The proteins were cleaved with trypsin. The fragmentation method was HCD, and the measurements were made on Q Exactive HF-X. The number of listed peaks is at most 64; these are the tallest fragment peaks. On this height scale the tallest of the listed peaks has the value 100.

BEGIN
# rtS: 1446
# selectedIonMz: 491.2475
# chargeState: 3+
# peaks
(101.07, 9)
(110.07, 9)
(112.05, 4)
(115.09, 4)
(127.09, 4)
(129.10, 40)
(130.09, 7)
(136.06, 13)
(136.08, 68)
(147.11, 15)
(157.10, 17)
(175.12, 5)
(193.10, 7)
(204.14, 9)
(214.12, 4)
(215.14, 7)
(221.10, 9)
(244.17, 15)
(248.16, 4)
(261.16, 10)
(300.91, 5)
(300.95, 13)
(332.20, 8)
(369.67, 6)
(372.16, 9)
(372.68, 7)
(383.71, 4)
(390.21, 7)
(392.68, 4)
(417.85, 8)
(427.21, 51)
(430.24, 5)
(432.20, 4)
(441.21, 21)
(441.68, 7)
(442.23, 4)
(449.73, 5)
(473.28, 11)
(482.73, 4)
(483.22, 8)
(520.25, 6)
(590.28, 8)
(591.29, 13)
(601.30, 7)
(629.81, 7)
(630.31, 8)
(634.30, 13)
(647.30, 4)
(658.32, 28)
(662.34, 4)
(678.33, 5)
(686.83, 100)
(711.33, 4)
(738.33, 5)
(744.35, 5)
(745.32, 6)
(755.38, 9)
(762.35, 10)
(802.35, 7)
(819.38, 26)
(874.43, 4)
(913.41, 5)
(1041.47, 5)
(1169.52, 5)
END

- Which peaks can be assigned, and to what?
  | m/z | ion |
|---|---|
| 686.83 | y16^2 |
| 129.10 | a2 |
| 658.32 | y15^2 |
| 157.10 | b2 |
| 147.11 | y1 |
| 261.16 | y3 |
| 101.07 | immonium Q |
| 204.14 | y2 |
| 332.20 | y4 |
| 630.31 | y14^2 M+1 |
| 629.81 | y14^2 |
| 601.30 | y13^2 |
| 130.09 | y1-NH3 |
| 662.34 | y7 |
| 874.43 | y9 |
| 214.12 | b3 |

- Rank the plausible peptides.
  {"VGGGGGGRPDMAQAGGK": "99%"}

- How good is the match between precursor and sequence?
  From the calculated m/z, 491.2405, an error of +14.2 ppm follows.

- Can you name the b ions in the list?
  b2 and b3.